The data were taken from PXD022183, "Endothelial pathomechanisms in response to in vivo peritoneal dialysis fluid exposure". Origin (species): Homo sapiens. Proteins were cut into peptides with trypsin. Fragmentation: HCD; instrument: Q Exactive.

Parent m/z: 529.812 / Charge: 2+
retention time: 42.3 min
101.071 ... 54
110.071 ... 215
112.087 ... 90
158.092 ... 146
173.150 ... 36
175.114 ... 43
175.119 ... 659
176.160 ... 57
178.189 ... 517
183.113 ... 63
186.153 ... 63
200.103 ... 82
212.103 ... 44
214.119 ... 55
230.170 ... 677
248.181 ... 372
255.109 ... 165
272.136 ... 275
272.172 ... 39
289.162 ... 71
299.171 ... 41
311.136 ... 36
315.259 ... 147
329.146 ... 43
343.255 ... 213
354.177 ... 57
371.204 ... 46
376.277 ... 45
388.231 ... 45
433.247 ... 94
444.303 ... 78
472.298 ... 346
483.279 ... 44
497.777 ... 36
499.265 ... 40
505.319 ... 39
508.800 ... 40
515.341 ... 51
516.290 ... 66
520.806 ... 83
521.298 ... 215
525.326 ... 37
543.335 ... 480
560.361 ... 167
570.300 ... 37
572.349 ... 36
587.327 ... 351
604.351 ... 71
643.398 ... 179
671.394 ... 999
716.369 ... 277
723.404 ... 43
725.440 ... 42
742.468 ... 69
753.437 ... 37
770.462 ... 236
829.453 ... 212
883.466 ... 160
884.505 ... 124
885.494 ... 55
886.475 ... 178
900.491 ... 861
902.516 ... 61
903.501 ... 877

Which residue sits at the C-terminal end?
Arginine (R)

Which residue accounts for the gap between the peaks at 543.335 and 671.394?
Gap of 128.059 observed, consistent with residue mass 128.059 for glutamine (Q).

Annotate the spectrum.
y1 = 175.119; y2 = 289.162; y3 = 388.231; y4 = 516.290; y5 = 587.327; y6 = 716.369; b1 = 343.255; b2 = 472.298; b3 = 543.335; b4 = 671.394; b5 = 770.462; b6 = 884.505; y1-NH3 = 158.092; y2-NH3 = 272.136; y3-NH3 = 371.204; y4-NH3 = 499.265; y5-NH3 = 570.300; b3-H2O = 525.326; b5-NH3 = 753.437; a1 = 315.259; a2 = 444.303; a3 = 515.341; a4 = 643.398; a5 = 742.468; prec-H2O²⁺ = 520.806; prec-NH3²⁺ = 521.298; AQ internal = 200.103; VN internal = 214.119; AQV internal = 299.171; EAQ-H2O internal = 311.136; EAQ internal = 329.146; immonium Q = 101.071; immonium R-NH3 = 112.087; intact tag = 230.170

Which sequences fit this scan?
[TMT6plex]-LEAQVNR - 99%

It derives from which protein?
Mitochondrial potassium channel (CCDC51, Q96ER9), residues 378 to 384.

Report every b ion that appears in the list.
b1, b2, b3, b4, b5 and b6.